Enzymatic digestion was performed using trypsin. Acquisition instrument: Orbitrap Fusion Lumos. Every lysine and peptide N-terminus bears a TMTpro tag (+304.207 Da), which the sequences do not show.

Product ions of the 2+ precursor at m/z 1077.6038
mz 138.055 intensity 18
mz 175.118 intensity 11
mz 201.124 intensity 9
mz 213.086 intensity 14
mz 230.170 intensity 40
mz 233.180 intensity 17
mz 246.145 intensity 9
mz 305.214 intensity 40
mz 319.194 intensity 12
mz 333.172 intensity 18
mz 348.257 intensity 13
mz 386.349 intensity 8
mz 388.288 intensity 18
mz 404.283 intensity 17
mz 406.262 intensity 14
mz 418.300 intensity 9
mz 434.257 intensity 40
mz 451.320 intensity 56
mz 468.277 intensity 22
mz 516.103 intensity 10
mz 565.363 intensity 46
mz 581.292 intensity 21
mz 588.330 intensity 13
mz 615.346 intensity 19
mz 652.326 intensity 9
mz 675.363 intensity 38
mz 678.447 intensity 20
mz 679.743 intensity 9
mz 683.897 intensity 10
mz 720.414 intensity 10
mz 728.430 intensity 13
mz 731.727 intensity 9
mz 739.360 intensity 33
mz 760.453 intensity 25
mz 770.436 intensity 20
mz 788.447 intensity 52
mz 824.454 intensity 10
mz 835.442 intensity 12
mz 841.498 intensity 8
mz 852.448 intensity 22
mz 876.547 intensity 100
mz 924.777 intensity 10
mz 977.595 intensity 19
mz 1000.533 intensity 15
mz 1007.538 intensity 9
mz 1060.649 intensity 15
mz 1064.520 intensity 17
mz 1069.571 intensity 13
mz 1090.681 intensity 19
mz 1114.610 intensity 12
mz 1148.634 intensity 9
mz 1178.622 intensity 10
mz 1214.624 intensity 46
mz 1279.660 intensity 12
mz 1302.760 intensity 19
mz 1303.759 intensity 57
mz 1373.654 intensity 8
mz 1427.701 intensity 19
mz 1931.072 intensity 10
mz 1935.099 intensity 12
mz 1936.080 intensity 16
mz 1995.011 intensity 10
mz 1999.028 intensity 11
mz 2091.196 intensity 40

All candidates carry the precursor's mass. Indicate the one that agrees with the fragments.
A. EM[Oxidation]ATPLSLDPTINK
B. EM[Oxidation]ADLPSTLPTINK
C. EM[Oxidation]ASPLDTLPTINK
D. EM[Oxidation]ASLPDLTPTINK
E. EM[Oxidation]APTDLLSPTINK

Option: D; peptide: EM[Oxidation]ASLPDLTPTINK. Matches (b and y ions) = 7 for A, 9 for B, 10 for C, 13 for D and 7 for E.

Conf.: 99%
Peak assignments:
451.32  y1
565.36  y2
678.45  y3
876.55  y5
977.60  y6
1090.68  y7
1302.76  y9
434.26  b1
581.29  b2
652.33  b3
739.36  b4
852.45  b5
1064.52  b7
588.33  b3-CH4SO
675.36  b4-CH4SO
788.45  b5-CH4SO
1000.53  b7-CH4SO
406.26  a1
824.45  a5
305.21  whole tag